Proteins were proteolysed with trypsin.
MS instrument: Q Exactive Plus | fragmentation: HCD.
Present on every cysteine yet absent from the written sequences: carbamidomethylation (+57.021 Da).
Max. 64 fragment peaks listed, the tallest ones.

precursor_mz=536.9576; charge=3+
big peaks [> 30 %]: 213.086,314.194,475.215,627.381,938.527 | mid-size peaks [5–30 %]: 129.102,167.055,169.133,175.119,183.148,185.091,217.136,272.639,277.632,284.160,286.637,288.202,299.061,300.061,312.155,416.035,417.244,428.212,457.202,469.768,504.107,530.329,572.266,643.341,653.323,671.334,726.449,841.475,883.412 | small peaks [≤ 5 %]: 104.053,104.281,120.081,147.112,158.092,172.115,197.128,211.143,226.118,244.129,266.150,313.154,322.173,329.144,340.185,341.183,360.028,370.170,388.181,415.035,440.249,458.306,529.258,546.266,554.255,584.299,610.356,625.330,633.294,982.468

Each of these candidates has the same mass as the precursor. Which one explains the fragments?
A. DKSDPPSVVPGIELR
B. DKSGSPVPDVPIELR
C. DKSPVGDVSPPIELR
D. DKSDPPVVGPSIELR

The answer is B, DKSGSPVPDVPIELR. Compare the matched b and y ions: 5 for A, 17 for B, 10 for C and 5 for D.

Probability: 99%
Matched peaks:
627.381,y(5)
213.086,int PD
938.527,y(8)
475.215,b(5)
314.194,y(5) 2+
726.449,y(6)
671.334,b(7)
288.202,y(2)
312.155,int VPD
457.202,b(5)-H2O
286.637,b(6) 2+
175.119,y(1)
469.768,y(8) 2+
841.475,y(7)
883.412,b(9)
530.329,y(4)
572.266,b(6)
185.091,int SP
183.148,int PI-CO
653.323,b(7)-H2O
284.160,int SPV
417.244,y(3)
277.632,b(6)-H2O 2+
169.133,int PV-CO
643.341,a(7)
610.356,y(5)-NH3
244.129,b(2)
197.128,int PV
370.170,b(4)-H2O
226.118,b(2)-H2O
322.173,int PIE-H2O
211.143,int PI
340.185,int PIE
388.181,b(4)
554.255,b(6)-H2O
341.183,int GSPV
266.150,int SPV-H2O
158.092,y(1)-NH3
329.144,int SGSP